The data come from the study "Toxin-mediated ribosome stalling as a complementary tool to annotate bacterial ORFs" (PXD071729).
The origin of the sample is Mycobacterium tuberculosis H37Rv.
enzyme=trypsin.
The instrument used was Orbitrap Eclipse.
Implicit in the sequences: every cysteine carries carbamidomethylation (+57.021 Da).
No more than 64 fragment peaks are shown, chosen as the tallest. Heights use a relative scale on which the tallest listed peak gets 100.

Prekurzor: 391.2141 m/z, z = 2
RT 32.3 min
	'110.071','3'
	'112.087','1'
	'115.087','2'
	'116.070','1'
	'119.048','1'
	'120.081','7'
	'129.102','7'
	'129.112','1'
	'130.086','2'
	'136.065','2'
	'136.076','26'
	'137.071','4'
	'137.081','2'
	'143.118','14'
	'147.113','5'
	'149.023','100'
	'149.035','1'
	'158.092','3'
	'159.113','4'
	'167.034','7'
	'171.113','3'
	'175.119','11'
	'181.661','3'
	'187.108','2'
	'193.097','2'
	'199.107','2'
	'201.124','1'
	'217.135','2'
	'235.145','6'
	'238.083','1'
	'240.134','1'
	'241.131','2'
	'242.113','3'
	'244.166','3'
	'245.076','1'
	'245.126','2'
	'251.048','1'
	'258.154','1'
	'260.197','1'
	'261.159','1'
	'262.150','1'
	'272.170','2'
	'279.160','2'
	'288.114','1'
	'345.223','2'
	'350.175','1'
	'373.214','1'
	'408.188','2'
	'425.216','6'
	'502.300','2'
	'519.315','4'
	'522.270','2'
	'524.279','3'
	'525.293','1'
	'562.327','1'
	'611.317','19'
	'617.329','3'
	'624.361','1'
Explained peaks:
175.119 y1 +R
262.150 y2 +S
425.216 y3 +Y
524.279 y4 +V
611.317 y5 +S
171.113 b2 +AV
158.092 y1-17
245.126 y2-17
408.188 y3-17
240.134 b3-18
143.118 a2
112.087 immonium R-17
136.076 immonium Y
137.081 immonium Y M+1
Possible sequences:
1) AVSVYSR - high
Modified residues: none
Monoisotopic mass: 780.4130 Da
Precursor error: +0.8 ppm
Share of listed intensity explained: 32%
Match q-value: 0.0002
Order not shown by the fragments: A1-V2